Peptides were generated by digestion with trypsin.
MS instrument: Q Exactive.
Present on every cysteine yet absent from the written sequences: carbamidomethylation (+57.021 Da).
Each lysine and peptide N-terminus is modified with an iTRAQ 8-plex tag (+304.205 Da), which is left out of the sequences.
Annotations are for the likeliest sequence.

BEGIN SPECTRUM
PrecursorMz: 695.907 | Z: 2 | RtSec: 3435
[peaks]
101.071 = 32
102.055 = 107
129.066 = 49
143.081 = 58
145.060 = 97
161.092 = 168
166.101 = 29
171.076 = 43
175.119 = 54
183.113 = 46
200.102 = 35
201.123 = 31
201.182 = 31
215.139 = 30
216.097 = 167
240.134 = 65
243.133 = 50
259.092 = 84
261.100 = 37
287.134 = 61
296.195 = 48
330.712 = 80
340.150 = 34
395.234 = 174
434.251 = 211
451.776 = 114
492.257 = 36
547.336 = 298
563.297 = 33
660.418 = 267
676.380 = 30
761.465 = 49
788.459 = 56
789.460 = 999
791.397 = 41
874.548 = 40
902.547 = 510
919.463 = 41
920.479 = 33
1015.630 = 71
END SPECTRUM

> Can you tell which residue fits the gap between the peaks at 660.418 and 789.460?
Delta = 129.042; match: glutamate (E) (residue mass 129.043).

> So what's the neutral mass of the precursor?
Neutral mass = 2 × (m/z − 1.00728) = 1389.799 Da.

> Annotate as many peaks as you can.
789.460 (b4); 902.547 (b5); 547.336 (b2); 660.418 (b3); 434.251 (b1); 161.092 (y2); 216.097 (internal SGA); 102.055 (E immonium); 145.060 (internal SG); 1015.630 (b6); 287.134 (internal SGAA); 143.081 (y2-H2O); 243.133 (internal IE); 129.066 (internal GA); 761.465 (a4); 183.113 (internal IS-H2O); 874.548 (a5); 200.102 (internal GAA); 101.071 (internal GA-CO); 201.123 (internal IS); 215.139 (internal IE-CO)

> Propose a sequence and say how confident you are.
ELIEIISGAAA
Confidence: very high
Other candidates: none close

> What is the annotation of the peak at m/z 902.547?
The m/z 902.547 peak is b5, meaning the first 5 residues (ELIEI), charge 1+.